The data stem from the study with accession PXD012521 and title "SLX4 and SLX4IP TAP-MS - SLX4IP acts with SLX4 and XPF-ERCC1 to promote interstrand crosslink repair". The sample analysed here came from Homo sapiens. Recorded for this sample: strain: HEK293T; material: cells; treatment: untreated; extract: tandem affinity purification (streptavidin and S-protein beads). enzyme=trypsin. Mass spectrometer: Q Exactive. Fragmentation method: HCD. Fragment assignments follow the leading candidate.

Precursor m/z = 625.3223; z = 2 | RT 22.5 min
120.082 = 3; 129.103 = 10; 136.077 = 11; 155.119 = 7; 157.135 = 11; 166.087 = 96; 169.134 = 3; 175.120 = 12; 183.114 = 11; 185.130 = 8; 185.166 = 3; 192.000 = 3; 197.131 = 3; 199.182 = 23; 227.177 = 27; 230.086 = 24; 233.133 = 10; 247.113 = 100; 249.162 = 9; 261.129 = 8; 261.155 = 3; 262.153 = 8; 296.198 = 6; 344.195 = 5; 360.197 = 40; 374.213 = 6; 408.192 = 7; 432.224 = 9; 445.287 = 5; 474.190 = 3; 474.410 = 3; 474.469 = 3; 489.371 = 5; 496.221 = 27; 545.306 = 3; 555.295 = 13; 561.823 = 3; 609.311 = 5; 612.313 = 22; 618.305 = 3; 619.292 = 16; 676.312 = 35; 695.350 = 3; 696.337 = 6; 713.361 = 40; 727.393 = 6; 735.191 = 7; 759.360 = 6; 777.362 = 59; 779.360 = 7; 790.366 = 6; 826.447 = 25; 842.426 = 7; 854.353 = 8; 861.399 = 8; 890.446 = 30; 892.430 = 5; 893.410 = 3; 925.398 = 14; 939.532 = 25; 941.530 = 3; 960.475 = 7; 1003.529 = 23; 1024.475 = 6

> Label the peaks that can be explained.
y3 at 261.155 | y4 at 408.192 | y6 at 619.292 | y7 at 676.312 | y8 at 777.362 | y9 at 890.446 | y10 at 1003.529 | b2 at 247.113 | b3 at 360.197 | y1-H2O at 129.103 | y4-CH4SO at 344.195 | y6-CH4SO at 555.295 | y7-CH4SO at 612.313 | y8-CH4SO at 713.361 | y9-CH4SO at 826.447 | y10-CH4SO at 939.532 | b2-CH4SO at 183.114 | b3-CH4SO at 296.198 | internal M[Oxidation]II at 374.213

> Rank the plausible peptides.
1. VM[Oxidation]IITGPNM[Oxidation]GGK 0.99

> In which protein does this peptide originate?
DNA mismatch repair protein Msh3 (MSH3, P20585), residues 891 to 902.

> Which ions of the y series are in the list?
y3, y4, y6, y7, y8, y9 and y10.

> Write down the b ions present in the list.
b2 and b3.

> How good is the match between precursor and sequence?
Theoretical m/z 625.3176; mass error +7.5 ppm.